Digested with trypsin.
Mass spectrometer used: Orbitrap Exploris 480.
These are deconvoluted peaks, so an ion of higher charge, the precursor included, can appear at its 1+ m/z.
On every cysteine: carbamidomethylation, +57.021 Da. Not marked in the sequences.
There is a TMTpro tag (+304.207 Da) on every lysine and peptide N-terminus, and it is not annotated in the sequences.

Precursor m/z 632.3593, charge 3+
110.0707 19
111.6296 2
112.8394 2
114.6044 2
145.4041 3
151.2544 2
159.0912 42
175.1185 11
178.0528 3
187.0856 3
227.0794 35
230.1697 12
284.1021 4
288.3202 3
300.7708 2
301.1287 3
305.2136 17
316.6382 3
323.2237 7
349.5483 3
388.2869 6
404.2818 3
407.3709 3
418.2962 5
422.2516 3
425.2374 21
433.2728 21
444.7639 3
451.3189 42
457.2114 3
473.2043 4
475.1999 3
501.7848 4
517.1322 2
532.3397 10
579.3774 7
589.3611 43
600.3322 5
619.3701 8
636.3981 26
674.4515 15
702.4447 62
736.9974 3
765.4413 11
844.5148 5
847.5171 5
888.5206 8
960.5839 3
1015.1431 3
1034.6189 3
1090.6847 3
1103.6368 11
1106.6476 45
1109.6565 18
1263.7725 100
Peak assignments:
- 451.3189: y_1 +K
- 579.3774: y_2 +Q
- 636.3981: y_3 +G
- 765.4413: y_4 +E
- 433.2728: b_1 +Q
- 532.3397: b_2 +V
- 589.3611: b_3 +G
- 702.4447: b_4 +I
- 888.5206: b_5 +W
- 619.3701: y_3-NH3
- 674.4515: a_4
- 301.1287: int WN
- 159.0912: imm(W)
- 305.2136: tag ion
Assignment: QVGIWNQEGQK, 99%
Modified residues: only the fixed ones
Chemical formula: C72[13C]14H137N19[15N]4O24
Calculated monoisotopic mass: 1894.0558 Da
Explained intensity: 45%
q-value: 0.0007
Measured neutral mass: 1894.056 Da
Stretches of unproven order: N6-Q7